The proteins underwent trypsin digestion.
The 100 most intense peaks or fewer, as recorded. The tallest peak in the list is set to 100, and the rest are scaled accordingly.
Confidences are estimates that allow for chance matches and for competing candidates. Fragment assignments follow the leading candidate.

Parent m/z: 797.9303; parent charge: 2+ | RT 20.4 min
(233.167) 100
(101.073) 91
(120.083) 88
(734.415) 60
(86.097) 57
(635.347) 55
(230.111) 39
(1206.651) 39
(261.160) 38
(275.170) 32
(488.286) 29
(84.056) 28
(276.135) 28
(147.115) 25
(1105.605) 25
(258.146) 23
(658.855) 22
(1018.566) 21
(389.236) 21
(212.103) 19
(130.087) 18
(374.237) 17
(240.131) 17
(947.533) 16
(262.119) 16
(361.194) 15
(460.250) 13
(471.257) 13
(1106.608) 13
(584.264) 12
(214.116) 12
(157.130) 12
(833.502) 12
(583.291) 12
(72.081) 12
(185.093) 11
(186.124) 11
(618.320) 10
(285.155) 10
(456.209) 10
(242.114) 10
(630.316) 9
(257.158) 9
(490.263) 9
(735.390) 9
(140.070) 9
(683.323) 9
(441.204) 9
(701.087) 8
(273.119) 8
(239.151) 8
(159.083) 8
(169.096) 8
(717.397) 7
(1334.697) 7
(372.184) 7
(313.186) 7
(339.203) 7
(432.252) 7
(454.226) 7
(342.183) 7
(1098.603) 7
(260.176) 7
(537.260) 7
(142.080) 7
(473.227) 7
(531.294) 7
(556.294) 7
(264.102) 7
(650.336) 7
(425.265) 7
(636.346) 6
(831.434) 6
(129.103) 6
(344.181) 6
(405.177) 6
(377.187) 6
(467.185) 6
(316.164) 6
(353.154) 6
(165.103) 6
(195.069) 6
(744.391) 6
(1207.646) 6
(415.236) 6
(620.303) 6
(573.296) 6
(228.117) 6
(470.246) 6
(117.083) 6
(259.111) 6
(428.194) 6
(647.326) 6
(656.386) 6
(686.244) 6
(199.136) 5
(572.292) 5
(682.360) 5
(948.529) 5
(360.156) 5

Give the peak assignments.
233.167 a2, 101.073 immonium Q, 120.083 immonium F, 734.415 y6, 86.097 immonium L/I, 635.347 y5, 230.111 internal-QT, 1206.651 y11, 261.160 b2, 275.170 y2, 488.286 y4, 276.135 internal-FQ, 147.115 y1, 1105.605 y10, 258.146 y2-NH3, 658.855 y12-H2O^2, 1018.566 y9, 212.103 internal-QT-H2O, 130.087 y1-NH3, 374.237 y3, 947.533 y8, 262.119 internal-FN, 460.250 internal-NVVF, 471.257 y4-NH3, 1106.608 y10+i, 214.116 internal-NV, 833.502 y7, 72.081 immonium V, 186.124 internal-NV-CO, 618.320 y5-NH3, 285.155 internal-ANV, 630.316 b6-H2O, 257.158 y2-H2O, 490.263 b4, 273.119 internal-SAN, 717.397 y6-NH3, 1334.697 y12, 372.184 b3-NH3, 313.186 internal-NVV, 342.183 internal-NVQ, 473.227 b4-NH3, 636.346 y5+i, 129.103 y1-H2O, 377.187 internal-FQT, 744.391 b7-H2O, 1207.646 y11+i, 948.529 y8+i

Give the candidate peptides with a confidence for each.
LFQTSANVVFNVQK
Confidence: 99%

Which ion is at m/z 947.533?
The identity of the m/z 947.533 peak is y8: the last 8 residues (NVVFNVQK), charge 1+.